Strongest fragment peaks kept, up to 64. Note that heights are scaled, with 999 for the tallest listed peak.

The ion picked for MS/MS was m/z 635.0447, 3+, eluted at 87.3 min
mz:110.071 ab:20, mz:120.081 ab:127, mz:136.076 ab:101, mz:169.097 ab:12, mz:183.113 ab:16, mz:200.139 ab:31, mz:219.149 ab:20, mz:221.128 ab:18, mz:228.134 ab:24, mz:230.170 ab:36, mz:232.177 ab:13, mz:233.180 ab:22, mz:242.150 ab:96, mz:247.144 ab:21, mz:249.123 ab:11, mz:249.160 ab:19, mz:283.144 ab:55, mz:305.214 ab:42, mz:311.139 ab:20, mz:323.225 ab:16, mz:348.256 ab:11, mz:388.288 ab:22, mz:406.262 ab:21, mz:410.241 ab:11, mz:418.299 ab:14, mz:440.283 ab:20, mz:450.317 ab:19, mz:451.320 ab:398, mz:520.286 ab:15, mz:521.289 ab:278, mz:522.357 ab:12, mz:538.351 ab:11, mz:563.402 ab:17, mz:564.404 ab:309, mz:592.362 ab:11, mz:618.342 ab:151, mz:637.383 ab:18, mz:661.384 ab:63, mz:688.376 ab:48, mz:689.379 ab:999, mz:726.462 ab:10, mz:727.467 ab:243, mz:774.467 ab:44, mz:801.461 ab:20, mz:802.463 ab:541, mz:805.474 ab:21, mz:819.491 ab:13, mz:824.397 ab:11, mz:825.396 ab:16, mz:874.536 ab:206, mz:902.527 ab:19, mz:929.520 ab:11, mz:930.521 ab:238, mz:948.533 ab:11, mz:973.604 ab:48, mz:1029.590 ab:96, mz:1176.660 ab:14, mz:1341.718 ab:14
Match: [TMTpro]-TDPALQVFYIK[TMTpro]
Probability: 0.99
Modifications: a TMTpro tag on the N-terminus and a TMTpro tag on K11
Molecular formula: C78[13C]14H145N15[15N]4O23
Theoretical neutral mass: 1902.1112 Da
Matched intensity: 89%
Bond coverage: 10 of 10
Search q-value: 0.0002
Fragment annotation:
mz:110.071 ab:20 "?", mz:120.081 ab:127 "Imm-F", mz:136.076 ab:101 "Imm-Y", mz:169.097 ab:12 "PA internal", mz:183.113 ab:16 "?", mz:200.139 ab:31 "QV-CO internal", mz:219.149 ab:20 "VF-CO internal", mz:221.128 ab:18 "?", mz:228.134 ab:24 "QV internal", mz:230.170 ab:36 "?", mz:232.177 ab:13 "?", mz:233.180 ab:22 "?", mz:242.150 ab:96 "LQ internal", mz:247.144 ab:21 "VF internal", mz:249.123 ab:11 "?", mz:249.160 ab:19 "?", mz:283.144 ab:55 "FY-CO internal", mz:305.214 ab:42 "intact tag", mz:311.139 ab:20 "FY internal", mz:323.225 ab:16 "?", mz:348.256 ab:11 "?", mz:388.288 ab:22 "?", mz:406.262 ab:21 "b1", mz:410.241 ab:11 "PALQ internal", mz:418.299 ab:14 "?", mz:440.283 ab:20 "?", mz:450.317 ab:19 "?", mz:451.320 ab:398 "y1", mz:520.286 ab:15 "?", mz:521.289 ab:278 "b2", mz:522.357 ab:12 "?", mz:538.351 ab:11 "?", mz:563.402 ab:17 "?", mz:564.404 ab:309 "y2", mz:592.362 ab:11 "?", mz:618.342 ab:151 "b3", mz:637.383 ab:18 "?", mz:661.384 ab:63 "a4", mz:688.376 ab:48 "?", mz:689.379 ab:999 "b4", mz:726.462 ab:10 "?", mz:727.467 ab:243 "y3", mz:774.467 ab:44 "a5", mz:801.461 ab:20 "?", mz:802.463 ab:541 "b5", mz:805.474 ab:21 "?", mz:819.491 ab:13 "?", mz:824.397 ab:11 "?", mz:825.396 ab:16 "?", mz:874.536 ab:206 "y4", mz:902.527 ab:19 "a6", mz:929.520 ab:11 "?", mz:930.521 ab:238 "b6", mz:948.533 ab:11 "?", mz:973.604 ab:48 "y5", mz:1029.590 ab:96 "b7", mz:1176.660 ab:14 "b8", mz:1341.718 ab:14 "?"

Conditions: The specimen is from Rattus norvegicus. The sample: material: hippocampus; time: aged (70 weeks old at start); tmt mix: ethanol gavage and water gavage rats; fraction: 11. The protease used was trypsin. Measured on Q Exactive HF.